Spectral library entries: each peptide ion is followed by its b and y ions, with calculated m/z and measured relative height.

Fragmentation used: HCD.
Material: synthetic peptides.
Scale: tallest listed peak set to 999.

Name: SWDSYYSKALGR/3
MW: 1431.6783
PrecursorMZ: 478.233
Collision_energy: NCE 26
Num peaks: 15
175.12 20 y1
232.14 20 y2
274.12 160 b2
345.22 30 y3
389.15 20 b3
397.73 50 y7^2+
416.26 70 y4
479.26 80 y8^2+
522.78 180 y9^2+
544.36 30 y5
580.29 999 y10^2+
631.39 120 y6
673.33 70 y11^2+
794.45 90 y7
957.52 20 y8

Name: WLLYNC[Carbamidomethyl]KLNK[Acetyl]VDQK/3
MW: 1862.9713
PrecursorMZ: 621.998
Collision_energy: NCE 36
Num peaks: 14
147.11 599 y1
275.17 999 y2
300.17 849 b2
390.20 749 y3
489.27 230 y4
644.84 190 y10^2+
659.37 250 y5
726.37 180 y11^2+
773.42 639 y6
782.91 230 y12^2+
886.50 669 y7
1014.59 260 y8
1174.62 140 y9
1288.67 220 y10

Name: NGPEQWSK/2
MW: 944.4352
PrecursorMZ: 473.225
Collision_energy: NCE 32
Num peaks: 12
147.11 450 y1
172.07 180 b2
234.14 490 y2
269.12 20 b3
387.69 999 y6^2+
398.17 30 b4
416.20 180 y7^2+
420.22 460 y3
548.28 360 y4
677.33 519 y5
774.38 470 y6
831.40 230 y7

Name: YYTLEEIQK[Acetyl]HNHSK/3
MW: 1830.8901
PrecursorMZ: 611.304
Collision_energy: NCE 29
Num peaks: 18
234.14 40 y2
327.13 120 b2
371.20 30 y3
428.18 40 b3
460.74 10 y7^2+
485.25 50 y4
517.28 50 y8^2+
581.80 100 y9^2+
622.31 70 y5
646.32 250 y10^2+
702.87 260 y11^2+
753.39 999 y12^2+
792.41 70 y6
834.92 230 y13^2+
920.47 80 y7
1033.55 50 y8
1162.60 40 y9
1291.64 40 y10